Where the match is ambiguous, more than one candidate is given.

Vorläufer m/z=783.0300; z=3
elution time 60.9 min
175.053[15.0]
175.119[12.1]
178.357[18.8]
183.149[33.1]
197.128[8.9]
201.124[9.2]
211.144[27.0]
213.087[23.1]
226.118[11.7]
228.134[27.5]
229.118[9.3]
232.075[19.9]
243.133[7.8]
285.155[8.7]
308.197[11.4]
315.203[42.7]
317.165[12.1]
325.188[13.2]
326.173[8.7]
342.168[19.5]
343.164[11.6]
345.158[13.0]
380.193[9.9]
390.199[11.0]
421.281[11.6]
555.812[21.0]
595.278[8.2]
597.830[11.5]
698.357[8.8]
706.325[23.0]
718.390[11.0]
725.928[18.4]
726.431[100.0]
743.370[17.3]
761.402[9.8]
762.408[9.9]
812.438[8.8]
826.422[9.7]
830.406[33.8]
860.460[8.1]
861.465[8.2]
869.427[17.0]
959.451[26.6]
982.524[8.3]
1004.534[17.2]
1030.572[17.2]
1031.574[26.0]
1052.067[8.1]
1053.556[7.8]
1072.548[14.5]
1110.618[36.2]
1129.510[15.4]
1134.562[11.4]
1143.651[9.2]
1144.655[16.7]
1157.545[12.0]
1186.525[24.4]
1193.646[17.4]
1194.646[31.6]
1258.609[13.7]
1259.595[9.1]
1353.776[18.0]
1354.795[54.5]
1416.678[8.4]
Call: (+43.01)-MGINPIMMSAGELESGNAGEPAK
Probability correct: 40%
Lower-ranked matches: something else, probability 60%
Precursor neutral mass: 2346.068 Da
Peak labels:
y3: 315.203
y8: 743.370
y9: 830.406
y10: 959.451
y11: 1072.548
y13: 1258.609
y15: 1416.678
b1: 175.053
b2: 232.075
b3: 345.158
y2-17: 201.124
a3: 317.165
internal GIN: 285.155
internal INP: 325.188

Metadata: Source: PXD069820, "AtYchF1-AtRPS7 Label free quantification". The sample under study is from Arabidopsis thaliana. Recorded for this sample: material: whole seedlings; time: 11 days old. Protease used: trypsin. The measurements used Orbitrap Fusion Lumos as the mass spectrometer and HCD for fragmentation.